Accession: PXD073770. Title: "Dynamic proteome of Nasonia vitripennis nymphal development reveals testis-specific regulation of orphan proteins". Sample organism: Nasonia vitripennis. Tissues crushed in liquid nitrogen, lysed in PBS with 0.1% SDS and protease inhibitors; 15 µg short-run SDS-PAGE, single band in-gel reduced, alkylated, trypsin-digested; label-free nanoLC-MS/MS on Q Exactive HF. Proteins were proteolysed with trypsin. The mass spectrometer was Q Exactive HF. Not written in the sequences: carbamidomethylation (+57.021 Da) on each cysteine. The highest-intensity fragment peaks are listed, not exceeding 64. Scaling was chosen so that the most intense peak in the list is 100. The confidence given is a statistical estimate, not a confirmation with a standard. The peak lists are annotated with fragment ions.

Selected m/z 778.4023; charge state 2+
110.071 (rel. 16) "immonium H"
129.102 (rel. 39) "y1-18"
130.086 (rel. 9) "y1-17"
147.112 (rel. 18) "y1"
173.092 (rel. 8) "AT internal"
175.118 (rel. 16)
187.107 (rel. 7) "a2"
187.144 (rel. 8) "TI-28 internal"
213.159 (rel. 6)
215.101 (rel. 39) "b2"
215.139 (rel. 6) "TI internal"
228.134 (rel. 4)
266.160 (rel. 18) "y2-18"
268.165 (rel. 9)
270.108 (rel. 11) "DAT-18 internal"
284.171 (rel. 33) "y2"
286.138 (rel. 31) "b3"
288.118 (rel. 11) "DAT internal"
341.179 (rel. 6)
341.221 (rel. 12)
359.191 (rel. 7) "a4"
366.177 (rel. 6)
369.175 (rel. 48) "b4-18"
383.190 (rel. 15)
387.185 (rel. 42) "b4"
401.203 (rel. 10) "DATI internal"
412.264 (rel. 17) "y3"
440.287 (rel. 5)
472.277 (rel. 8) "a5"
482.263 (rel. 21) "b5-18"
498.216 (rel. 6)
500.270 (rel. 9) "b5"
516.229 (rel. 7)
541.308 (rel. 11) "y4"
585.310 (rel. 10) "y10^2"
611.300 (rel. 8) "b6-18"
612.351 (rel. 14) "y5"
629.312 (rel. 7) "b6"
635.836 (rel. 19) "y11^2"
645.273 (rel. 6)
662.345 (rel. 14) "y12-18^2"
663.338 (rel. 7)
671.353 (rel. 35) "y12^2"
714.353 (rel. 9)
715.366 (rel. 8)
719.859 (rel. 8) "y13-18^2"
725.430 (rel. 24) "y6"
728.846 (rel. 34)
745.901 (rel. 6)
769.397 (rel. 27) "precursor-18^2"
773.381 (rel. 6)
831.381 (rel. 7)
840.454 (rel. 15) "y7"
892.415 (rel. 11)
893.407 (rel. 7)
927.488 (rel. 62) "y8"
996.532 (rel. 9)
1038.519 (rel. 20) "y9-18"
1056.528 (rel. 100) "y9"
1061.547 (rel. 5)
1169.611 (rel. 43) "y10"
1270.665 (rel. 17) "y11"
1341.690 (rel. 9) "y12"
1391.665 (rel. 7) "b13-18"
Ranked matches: {"VDATIESDLAEKHK": 0.99}
Modifications: none; Monoisotopic mass: 1554.7890 Da; Precursor error: +0.7 ppm; Intensity explained: 81%; Backbone bonds with an ion: 12 of 13; Species: Nasonia vitripennis; Precursor neutral mass: 1554.790 Da; Order taken from the database: V1-D2